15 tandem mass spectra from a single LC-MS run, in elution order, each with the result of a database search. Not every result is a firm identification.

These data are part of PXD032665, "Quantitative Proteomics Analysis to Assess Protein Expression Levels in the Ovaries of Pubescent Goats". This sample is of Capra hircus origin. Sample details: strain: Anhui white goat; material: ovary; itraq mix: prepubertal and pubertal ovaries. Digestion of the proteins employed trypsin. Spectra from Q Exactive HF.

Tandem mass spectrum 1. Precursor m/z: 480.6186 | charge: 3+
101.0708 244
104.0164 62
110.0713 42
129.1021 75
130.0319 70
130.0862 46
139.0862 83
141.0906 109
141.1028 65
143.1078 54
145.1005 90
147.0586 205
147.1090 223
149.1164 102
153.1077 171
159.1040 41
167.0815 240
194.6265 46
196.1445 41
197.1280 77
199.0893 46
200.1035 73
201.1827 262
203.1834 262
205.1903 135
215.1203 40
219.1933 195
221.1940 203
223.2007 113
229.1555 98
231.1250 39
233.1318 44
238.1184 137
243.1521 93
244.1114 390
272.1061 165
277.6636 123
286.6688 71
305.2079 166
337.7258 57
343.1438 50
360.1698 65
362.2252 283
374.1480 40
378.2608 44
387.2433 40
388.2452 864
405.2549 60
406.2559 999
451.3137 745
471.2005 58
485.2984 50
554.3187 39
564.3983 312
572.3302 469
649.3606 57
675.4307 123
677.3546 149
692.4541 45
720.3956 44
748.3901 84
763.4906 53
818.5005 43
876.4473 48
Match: (itraq8)-TPC(pam)AQLK(itraq8) (prob. 75%) / other (prob. 25%)
Assignments: b1 = 406.26, y1 = 451.31, y2 = 564.40, immonium Q = 101.07, intact tag = 305.21, b3 = 677.35, y3-NH3 = 675.43, b4 = 748.39, int. PC(pam)AQ = 471.20, a3 = 649.36, y4 = 763.49, b2-H2O = 485.30, b5 = 876.45, y3 = 692.45, a1 = 378.26, a4 = 720.40, int. C(pam)AQ = 374.15

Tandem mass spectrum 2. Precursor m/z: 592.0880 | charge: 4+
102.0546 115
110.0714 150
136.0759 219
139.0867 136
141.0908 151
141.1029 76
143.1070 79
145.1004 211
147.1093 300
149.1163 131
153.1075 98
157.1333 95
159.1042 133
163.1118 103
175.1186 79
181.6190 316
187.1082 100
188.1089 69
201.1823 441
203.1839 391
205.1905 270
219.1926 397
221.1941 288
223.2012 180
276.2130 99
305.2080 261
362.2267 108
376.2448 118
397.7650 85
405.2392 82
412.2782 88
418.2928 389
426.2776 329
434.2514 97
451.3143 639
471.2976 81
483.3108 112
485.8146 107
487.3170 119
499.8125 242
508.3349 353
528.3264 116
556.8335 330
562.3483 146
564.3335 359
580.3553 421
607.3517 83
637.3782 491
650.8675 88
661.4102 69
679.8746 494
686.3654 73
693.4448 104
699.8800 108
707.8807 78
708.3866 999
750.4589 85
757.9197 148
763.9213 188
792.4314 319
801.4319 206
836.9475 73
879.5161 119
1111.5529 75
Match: no peptide assigned

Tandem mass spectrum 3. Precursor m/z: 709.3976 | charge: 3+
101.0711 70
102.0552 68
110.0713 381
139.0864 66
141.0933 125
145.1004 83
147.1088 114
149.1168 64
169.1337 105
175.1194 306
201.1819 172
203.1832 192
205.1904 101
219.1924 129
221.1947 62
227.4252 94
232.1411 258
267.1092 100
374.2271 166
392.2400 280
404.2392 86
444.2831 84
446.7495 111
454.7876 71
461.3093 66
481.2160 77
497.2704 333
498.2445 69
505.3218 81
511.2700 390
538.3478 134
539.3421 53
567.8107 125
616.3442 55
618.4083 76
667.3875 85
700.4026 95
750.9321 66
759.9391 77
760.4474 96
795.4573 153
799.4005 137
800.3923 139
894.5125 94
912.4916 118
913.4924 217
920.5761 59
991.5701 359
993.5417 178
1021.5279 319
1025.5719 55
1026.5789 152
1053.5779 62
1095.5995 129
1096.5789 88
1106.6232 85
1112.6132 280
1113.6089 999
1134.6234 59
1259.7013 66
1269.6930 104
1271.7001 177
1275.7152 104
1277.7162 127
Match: (itraq8)-RPNYGEIPVQEHLLR at M+1 (prob. 99%)
Elemental formula: C88[13C]7H153N28[15N]O26
Calculated mass: 2124.1747 Da
Intensity explained: 32%
Residues the ladder does not order: P2-G5, H12-L14
Assignments: b6++ = 511.27, immonium H = 110.07, y8 = 991.57, b6 = 1021.53, y1 = 175.12, a6 = 993.54, y6 = 795.46, y4 = 538.35, b7++ = 567.81, b5++ = 446.75, y7 = 894.51, a7 = 1106.62, y5 = 667.39, immonium Q = 101.07, immonium E = 102.06, b1 = 461.31, b7 = 1134.62, b8++ = 616.34

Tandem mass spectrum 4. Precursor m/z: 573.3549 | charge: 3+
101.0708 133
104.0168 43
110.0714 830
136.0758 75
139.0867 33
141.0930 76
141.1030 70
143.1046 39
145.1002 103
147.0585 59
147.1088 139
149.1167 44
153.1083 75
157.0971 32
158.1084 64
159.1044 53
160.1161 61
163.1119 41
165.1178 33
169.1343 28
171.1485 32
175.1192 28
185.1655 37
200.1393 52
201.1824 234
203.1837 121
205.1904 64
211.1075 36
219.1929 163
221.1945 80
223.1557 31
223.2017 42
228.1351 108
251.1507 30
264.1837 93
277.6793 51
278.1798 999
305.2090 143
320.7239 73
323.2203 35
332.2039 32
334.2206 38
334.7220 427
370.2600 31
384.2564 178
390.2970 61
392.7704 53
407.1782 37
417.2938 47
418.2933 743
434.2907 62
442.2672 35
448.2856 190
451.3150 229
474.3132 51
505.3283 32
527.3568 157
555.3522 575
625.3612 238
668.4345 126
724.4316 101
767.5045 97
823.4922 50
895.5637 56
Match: (itraq8)-LHIVQVVC(pam)K(itraq8) (prob. 75%) / other (prob. 25%)
Assignments: b2++ = 278.18, immonium H = 110.07, b1 = 418.29, b2 = 555.35, b3++ = 334.72, y2 = 625.36, y1 = 451.32, b5++ = 448.29, b4++ = 384.26, a2 = 527.36, intact tag = 305.21, immonium Q = 101.07, b3 = 668.43, int. VQ = 228.14, y3 = 724.43, b4 = 767.50, y1-NH3 = 434.29, a1 = 390.30, b5 = 895.56, int. VQ-CO = 200.14, y4 = 823.49, int. HI-CO = 223.16, int. HI = 251.15

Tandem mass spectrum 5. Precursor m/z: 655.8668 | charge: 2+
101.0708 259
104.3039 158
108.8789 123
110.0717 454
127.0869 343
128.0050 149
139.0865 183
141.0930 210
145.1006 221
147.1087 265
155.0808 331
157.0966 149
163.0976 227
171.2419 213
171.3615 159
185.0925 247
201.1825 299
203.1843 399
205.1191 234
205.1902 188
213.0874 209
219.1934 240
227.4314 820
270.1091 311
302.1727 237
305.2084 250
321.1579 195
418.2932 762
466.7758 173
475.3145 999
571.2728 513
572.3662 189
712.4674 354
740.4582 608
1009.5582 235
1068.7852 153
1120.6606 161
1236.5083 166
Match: (itraq8)-LGPPAPN(deam)GPSV (prob. 90%)
Elemental formula: C52[13C]7H95N14[15N]O18
Calculated mass: 1309.7185 Da
Intensity explained: 39%
Residues the ladder does not order: P4-A5, P6-G8, S10-V11
Assignments: b2 = 475.31, b1 = 418.29, b5 = 740.46, y6 = 571.27, a5 = 712.47, int. PN(deam)G = 270.11, y3 = 302.17, b8 = 1009.56, y2 = 205.12, b3 = 572.37

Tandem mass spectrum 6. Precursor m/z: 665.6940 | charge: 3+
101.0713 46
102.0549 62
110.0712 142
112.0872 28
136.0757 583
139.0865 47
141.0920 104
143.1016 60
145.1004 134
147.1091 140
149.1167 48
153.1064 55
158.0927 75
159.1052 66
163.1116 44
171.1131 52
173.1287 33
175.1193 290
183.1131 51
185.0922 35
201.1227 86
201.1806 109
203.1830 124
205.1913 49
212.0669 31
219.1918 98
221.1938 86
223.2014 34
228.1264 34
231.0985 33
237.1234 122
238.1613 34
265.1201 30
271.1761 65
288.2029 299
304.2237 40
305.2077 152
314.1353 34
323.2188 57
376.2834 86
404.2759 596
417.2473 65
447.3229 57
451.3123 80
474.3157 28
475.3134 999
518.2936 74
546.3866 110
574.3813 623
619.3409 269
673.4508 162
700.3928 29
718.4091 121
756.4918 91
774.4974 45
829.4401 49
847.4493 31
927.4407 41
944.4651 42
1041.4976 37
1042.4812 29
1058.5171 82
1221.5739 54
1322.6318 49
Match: (itraq8)-VAVVTYNN(-nh3)EVTTEIR (prob. 70%) / other (prob. 30%)
Assignments: b2 = 475.31, b3 = 574.38, b1 = 404.28, immonium Y = 136.08, y2 = 288.20, y1 = 175.12, y5 = 619.34, b4 = 673.45, int. TY-CO = 237.12, y6 = 718.41, a3 = 546.39, b5-H2O = 756.49, a1 = 376.28, int. VT = 201.12, y9 = 1058.52, y1-NH3 = 158.09, y4 = 518.29, y2-NH3 = 271.18, y3 = 417.25, immonium E = 102.05, a2 = 447.32, y10 = 1221.57, int. AV = 171.11, int. VT-H2O = 183.11, y7-H2O = 829.44, y11 = 1322.63, b5 = 774.50, y8 = 944.47, y8-NH3 = 927.44, y9-NH3 = 1041.50, int. VT-CO = 173.13, int. TE = 231.10, y7 = 847.45, int. NN(-nh3) = 212.07, int. TY = 265.12, y6-H2O = 700.39, immonium R-NH3 = 112.09

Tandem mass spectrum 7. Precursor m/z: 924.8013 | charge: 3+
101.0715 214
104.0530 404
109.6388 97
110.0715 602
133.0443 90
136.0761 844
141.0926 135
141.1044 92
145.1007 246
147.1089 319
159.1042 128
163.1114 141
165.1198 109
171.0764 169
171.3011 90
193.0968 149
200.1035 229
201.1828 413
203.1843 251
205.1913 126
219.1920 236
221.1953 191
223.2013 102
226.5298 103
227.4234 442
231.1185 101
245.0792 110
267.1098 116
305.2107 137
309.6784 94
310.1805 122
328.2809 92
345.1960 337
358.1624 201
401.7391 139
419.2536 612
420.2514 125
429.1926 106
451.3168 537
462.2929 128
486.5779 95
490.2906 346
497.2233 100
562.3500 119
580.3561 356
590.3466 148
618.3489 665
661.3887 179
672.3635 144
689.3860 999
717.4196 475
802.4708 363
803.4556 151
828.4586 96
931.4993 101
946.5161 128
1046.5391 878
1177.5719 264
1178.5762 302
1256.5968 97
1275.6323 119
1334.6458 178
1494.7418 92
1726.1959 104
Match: (itraq8)-NAQAIEDMVGYAQETQHEK(itraq8) at M+2 (prob. 99%)
Elemental formula: C104[13C]14H188N32[15N]2O40S
Calculated mass: 2769.3853 Da
Intensity explained: 61%
From protein: 26S proteasome non-ATPase regulatory subunit 1 (PSMD1, A0A452EYN6)
Residues the ladder does not order: E6-D7, G10-E14, T15-Q16
Assignments: b4 = 689.39, b7 = 1046.54, immonium Y = 136.08, b3 = 618.35, b1 = 419.25, immonium H = 110.07, y1 = 451.32, y3 = 717.42, immonium M = 104.05, b5 = 802.47, y2 = 580.36, b2 = 490.29, b8 13C = 1178.58, b8 = 1177.57, int. AQ = 200.10, immonium Q = 101.07, int. IED = 358.16, a4 = 661.39, b4-NH3 = 672.36, intact tag = 305.21, y5 = 946.52, a2 = 462.29, y2-H2O = 562.35, int. HE = 267.11, y10 = 1494.74

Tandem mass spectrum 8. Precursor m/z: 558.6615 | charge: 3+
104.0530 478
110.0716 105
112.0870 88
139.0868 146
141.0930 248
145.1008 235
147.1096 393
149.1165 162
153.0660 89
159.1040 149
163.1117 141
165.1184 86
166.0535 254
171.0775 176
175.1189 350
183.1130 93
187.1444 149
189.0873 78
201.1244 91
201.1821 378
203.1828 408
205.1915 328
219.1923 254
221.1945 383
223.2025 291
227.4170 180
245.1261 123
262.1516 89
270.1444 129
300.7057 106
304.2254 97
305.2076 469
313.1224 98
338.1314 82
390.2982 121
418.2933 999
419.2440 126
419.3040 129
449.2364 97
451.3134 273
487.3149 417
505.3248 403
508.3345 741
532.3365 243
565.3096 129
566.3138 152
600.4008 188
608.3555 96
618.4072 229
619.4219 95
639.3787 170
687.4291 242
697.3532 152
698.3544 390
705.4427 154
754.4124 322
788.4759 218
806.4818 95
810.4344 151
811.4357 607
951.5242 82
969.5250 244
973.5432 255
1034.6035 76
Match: (itraq8)-ISLSTLDMGK(itraq8) at M+1 (prob. 99%)
Elemental formula: C59[13C]14H129N17[15N]2O22S
Calculated mass: 1671.9691 Da
Intensity explained: 39%
From protein: Ubiquinone biosynthesis protein COQ4 homolog, mitochondrial (COQ4, A0A8C2SHM6)
Residues the ladder does not order: none
Assignments: b1 = 418.29, y2 = 508.33, immonium M = 104.05, intact tag = 305.21, b2-H2O = 487.31, b2 = 505.32, y4 = 754.41, y1 = 451.31, b4-H2O = 687.43, b3 = 618.41, b5-H2O = 788.48, b3-H2O = 600.40, y3 = 639.38, b4 = 705.44, a1 = 390.30, b5 = 806.48, y6-NH3 = 951.52, b7 = 1034.60

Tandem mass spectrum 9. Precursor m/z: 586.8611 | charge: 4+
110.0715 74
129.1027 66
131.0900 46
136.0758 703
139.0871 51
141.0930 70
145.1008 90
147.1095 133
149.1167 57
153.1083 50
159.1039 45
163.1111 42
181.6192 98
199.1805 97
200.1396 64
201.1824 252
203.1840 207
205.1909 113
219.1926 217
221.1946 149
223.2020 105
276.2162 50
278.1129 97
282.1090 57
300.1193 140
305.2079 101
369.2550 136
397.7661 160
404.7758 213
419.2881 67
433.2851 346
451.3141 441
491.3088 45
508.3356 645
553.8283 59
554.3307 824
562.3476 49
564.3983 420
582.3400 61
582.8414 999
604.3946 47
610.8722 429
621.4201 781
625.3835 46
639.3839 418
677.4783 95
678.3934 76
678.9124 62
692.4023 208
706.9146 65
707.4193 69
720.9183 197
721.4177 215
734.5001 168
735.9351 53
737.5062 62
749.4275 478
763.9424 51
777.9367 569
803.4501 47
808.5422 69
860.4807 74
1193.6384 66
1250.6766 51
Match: (itraq8)-K(itraq8)APSD(cam)LYNIILK(itraq8) (prob. 45%) / other (prob. 55%)
Assignments: b5++ = 582.84, immonium Y = 136.08, b8++ = 777.94, y1 = 451.31, y2 = 564.40, b6++ = 639.38, b7++ 13C = 721.42, b2++ = 404.78, b7++ = 720.92, b1++ = 369.26, intact tag = 305.21, y3 = 677.48, b2 = 808.54, b1 = 737.51

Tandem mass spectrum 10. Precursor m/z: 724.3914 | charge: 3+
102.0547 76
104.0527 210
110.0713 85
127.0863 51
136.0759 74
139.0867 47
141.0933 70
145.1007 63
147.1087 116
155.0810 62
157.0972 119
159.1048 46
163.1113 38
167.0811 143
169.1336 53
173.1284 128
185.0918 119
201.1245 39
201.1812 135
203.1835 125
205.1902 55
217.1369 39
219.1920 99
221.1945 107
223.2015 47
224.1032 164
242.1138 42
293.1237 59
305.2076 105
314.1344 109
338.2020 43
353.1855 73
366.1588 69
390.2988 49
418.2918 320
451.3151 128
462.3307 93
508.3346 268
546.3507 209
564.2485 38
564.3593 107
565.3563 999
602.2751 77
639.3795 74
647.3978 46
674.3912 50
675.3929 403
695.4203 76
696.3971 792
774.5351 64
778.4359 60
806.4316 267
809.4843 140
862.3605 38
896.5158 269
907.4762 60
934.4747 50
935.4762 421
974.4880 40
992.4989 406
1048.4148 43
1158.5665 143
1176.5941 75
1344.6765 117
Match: (itraq8)-LQEMEGPSVSIM(cam)GK(itraq8) (prob. 65%) / other (prob. 35%)
Assignments: y3 = 696.40, b5 = 935.48, b6 = 992.50, b3 = 675.39, b1 = 418.29, y5 = 896.52, y2 = 508.33, b4 = 806.43, immonium M = 104.05, b2 = 546.35, int. GPS-H2O = 224.10, int. PS-H2O = 167.08, b8-H2O = 1158.57, y4 = 809.48, y1 = 451.32, int. PS-CO = 157.10, int. PS = 185.09, b10-H2O = 1344.68, immonium E = 102.05, b8 = 1176.59, int. GP = 155.08, a4 = 778.44, a5 = 907.48, int. GP-CO = 127.09, a1 = 390.30, a3 = 647.40, int. GPS = 242.11, b6-H2O = 974.49

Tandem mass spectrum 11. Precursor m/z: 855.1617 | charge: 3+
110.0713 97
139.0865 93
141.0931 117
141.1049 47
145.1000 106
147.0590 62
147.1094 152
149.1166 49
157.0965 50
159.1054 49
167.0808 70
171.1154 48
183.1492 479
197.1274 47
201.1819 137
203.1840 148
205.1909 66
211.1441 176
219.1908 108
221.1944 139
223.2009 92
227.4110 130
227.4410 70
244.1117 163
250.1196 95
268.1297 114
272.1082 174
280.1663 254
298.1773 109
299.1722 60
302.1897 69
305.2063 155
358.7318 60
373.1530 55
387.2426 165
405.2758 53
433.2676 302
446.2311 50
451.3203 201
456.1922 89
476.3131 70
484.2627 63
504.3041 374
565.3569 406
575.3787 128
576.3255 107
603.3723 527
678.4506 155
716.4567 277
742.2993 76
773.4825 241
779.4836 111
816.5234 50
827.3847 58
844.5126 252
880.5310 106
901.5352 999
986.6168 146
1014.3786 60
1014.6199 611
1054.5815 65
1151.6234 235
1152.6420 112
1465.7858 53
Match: (itraq8)-QAVLGAGLPISTPC(pam)TTINK(itraq8) (prob. 90%)
Elemental formula: C99[13C]14H195N29[15N]2O33S
Calculated mass: 2562.4665 Da
Intensity explained: 60%
From protein: Acetyl-CoA acetyltransferase, mitochondrial (ACAT1, A0A8C2RP62)
Residues the ladder does not order: P9-T12, T16-I17
Assignments: b7 = 901.54, b8 = 1014.62, b3 = 603.37, int. LP-CO = 183.15, y2 = 565.36, b2 = 504.30, b1 = 433.27, b4 = 716.46, b6 = 844.51, b5 = 773.48, y7 = 1151.62, y1 = 451.32, int. LP = 211.14, a8 = 986.62, a3 = 575.38, y4 = 779.48, y7++ = 576.33, y5 = 880.53, a2 = 476.31, y6 = 1054.58, int. TPC(pam) = 373.15, a1 = 405.28, a6 = 816.52

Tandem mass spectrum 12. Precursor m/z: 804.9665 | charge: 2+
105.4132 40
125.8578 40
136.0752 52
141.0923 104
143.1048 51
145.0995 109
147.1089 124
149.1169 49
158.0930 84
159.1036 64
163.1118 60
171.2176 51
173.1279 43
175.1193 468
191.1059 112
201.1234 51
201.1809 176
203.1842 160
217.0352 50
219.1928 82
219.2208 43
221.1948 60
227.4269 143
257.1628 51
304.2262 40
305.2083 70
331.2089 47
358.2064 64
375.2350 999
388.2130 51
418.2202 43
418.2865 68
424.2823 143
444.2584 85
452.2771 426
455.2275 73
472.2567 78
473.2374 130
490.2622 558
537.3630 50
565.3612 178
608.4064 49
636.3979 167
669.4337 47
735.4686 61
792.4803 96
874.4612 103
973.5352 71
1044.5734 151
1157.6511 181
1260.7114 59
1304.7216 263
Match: (itraq8)-FLAVGLVDN(deam)TVR (prob. 99%)
Elemental formula: C66[13C]7H121N18[15N]O21
Calculated mass: 1607.9190 Da
Intensity explained: 64%
Residues the ladder does not order: L6-D8, T10-V11
Assignments: y3 = 375.24, y4 = 490.26, y1 = 175.12, b1 = 452.28, y11 = 1157.65, b2 = 565.36, b3 = 636.40, y10 = 1044.57, a1 = 424.28, y4-NH3 = 473.24, y8 = 874.46, b5 = 792.48, y1-NH3 = 158.09, y4-H2O = 472.26, y9 = 973.54, y3-NH3 = 358.21, b4 = 735.47, int. TV = 201.12, y2-NH3 = 257.16, a2 = 537.36, a3 = 608.41, int. TV-CO = 173.13

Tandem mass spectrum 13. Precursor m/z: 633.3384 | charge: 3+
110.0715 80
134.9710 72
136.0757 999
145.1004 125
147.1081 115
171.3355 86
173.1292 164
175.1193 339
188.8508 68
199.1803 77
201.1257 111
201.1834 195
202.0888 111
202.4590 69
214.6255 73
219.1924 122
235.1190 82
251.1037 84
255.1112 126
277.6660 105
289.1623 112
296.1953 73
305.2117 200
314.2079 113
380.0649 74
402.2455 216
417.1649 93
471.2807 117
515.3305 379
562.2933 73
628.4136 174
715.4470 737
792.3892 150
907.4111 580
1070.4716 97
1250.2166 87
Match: (itraq8)-PC(cam)TEDYLSLILNR (prob. 99%)
Elemental formula: C76[13C]7H136N21[15N]O26S
Calculated mass: 1896.9922 Da
Intensity explained: 66%
Residues the ladder does not order: P1-C2, T3-E4
Assignments: immonium Y = 136.08, y6 = 715.45, b5 = 907.41, y4 = 515.33, y1 = 175.12, y3 = 402.25, intact tag = 305.21, y5 = 628.41, b4 = 792.39, int. LSL = 314.21, y2 = 289.16, b6 = 1070.47, b2 = 562.29, int. LSL-H2O = 296.20

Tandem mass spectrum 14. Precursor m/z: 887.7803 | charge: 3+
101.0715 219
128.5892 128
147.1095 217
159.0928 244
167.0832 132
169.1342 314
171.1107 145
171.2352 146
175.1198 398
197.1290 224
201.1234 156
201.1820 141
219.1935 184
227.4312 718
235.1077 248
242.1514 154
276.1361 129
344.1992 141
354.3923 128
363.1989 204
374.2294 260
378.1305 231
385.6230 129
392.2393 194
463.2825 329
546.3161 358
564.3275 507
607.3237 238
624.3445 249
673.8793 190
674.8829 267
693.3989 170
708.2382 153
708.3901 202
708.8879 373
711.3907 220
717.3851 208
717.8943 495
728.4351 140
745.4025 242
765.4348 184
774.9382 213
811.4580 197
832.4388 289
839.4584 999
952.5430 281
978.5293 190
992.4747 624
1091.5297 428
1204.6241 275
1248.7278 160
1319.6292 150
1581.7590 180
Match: (itraq8)-SATFQIQN(deam)FDIVC(cam)SPVWTSR (prob. 50%) / (itraq8)-SATFQIQNFDIVC(cam)SPVWTSR at M+1 (prob. 30%) / (itraq8)-SATFQIQ(deam)NFDIVC(cam)SPVWTSR (prob. 5%)
Assignments for the leading candidate: b5 = 839.46, y8 = 992.47, b3 = 564.33, y9 = 1091.53, y1 = 175.12, b3-H2O = 546.32, b2 = 463.28, int. PV-CO = 169.13, y7 = 832.44, b6 = 952.54, y10 = 1204.62, immonium W = 159.09, y6 = 745.40, int. N(deam)FD = 378.13, int. PV = 197.13, b4 = 711.39, immonium Q = 101.07, y3 = 363.20, a5 = 811.46, b1 = 392.24, y13 = 1581.76, b4-H2O = 693.40, int. QI = 242.15, y11 = 1319.63, int. FQ = 276.14

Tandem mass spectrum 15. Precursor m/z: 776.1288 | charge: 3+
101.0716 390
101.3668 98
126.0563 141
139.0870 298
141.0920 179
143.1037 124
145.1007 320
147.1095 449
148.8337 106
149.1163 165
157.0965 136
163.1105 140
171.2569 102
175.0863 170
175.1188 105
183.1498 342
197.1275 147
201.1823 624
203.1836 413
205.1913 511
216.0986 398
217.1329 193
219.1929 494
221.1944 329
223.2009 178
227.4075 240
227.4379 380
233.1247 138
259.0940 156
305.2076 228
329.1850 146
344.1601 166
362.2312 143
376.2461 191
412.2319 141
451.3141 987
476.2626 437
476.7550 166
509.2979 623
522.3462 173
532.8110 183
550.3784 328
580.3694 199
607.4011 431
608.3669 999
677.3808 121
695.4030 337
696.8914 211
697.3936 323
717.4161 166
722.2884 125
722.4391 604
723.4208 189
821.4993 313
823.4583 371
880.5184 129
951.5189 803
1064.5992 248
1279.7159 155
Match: (itraq8)-GFVSQQLTNLLVN(deam)GVK(itraq8) (prob. 90%)
Elemental formula: C91[13C]14H176N26[15N]2O30
Calculated mass: 2325.3518 Da
Intensity explained: 41%
Residues the ladder does not order: T8-N9
Assignments: b3 = 608.37, y1 = 451.31, b6 = 951.52, b2 = 509.30, y4 = 722.44, y3 = 607.40, immonium Q = 101.07, b5 = 823.46, b4 = 695.40, y2 = 550.38, y5 = 821.50, b7 = 1064.60, a3 = 580.37, b9 = 1279.72, b1 = 362.23, b4-H2O = 677.38